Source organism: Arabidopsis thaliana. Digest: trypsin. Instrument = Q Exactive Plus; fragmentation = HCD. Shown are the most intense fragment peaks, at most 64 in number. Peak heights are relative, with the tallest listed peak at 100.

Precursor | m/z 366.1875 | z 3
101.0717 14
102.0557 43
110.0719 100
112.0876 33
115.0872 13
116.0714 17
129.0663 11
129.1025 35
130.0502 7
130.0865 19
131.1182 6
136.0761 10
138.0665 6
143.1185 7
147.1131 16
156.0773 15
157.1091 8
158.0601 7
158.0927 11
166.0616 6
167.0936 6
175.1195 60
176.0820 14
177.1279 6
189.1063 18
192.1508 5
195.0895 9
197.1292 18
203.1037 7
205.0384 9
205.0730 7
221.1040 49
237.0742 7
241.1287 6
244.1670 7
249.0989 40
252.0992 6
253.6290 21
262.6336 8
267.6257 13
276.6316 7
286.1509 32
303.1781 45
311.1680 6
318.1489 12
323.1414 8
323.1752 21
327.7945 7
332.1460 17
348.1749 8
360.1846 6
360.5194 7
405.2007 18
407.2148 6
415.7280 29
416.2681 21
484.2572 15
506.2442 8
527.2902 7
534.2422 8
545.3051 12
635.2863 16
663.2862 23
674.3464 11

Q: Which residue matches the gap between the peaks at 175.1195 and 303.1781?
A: It works out to 128.0586, which fits glutamine (Q) (residue mass 128.0586).

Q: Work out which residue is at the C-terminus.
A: Arginine (R).

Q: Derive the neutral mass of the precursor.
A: First m/z − 1.00728, then × 3: 1095.541 Da.

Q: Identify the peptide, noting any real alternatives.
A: EHREELQR, 99%

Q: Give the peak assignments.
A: 101.07: immonium Q; 102.06: a1; 110.07: immonium H; 112.09: immonium R-17; 157.11: y1-18; 158.09: y1-17; 175.12: y1; 203.10: b3-18^2; 249.10: b2-18; 267.63: b4-18^2; 276.63: b4^2; 286.15: y2-17; 303.18: y2; 323.18: y7^3; 332.15: b5-18^2; 360.18: parent-18^3; 360.52: parent-18^3 M+1; 405.20: b3-18; 407.21: y6-17^2; 415.73: y6^2; 484.26: y7^2; 527.29: y4-18; 534.24: b4-18; 545.31: y4; 663.29: b5-18; 674.35: y5